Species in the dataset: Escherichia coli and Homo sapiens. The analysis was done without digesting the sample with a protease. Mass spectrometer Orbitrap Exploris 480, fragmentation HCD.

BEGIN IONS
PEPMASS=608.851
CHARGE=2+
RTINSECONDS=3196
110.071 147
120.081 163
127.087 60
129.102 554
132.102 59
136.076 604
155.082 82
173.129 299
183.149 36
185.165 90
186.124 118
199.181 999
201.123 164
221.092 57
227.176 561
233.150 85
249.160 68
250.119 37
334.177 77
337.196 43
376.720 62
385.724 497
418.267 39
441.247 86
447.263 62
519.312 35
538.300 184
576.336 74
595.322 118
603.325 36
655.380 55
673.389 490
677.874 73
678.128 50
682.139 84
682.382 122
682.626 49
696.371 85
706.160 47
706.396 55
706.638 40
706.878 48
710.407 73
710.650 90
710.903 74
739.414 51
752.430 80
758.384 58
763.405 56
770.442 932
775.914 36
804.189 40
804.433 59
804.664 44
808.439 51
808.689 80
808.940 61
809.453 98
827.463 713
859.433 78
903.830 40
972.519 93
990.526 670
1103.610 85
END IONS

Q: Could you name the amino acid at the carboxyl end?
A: L/I (leucine or isoleucine).

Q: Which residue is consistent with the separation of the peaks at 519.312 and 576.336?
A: Measured gap 57.024 versus residue mass 57.021: a match to glycine (G).

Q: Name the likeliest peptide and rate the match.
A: LLYGPPGTGKTL (prob. 85%); else ILYGPPGTGKTL (prob. 15%)
The I/L forms fit the peaks equally well.

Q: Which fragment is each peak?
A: a2 at 199.18, y8 at 770.44, y9 at 827.46, y10 at 990.53, imm. Y at 136.08, b2 at 227.18, y8^2+ at 385.72, y7 at 673.39, internal PPGTGK at 538.30, internal GK at 186.12, y9-H2O at 809.45, y10-H2O at 972.52, internal PGTGK at 441.25, y2 at 233.15, y11 at 1103.61, internal GP at 155.08, y8-H2O at 752.43, internal LYG at 334.18, y6 at 576.34, b4 at 447.26, y8-H2O^2+ at 376.72, internal GP-CO at 127.09, y1 at 132.10, internal YG at 221.09, y7-H2O at 655.38, y7^2+ at 337.20, y4 at 418.27, y5 at 519.31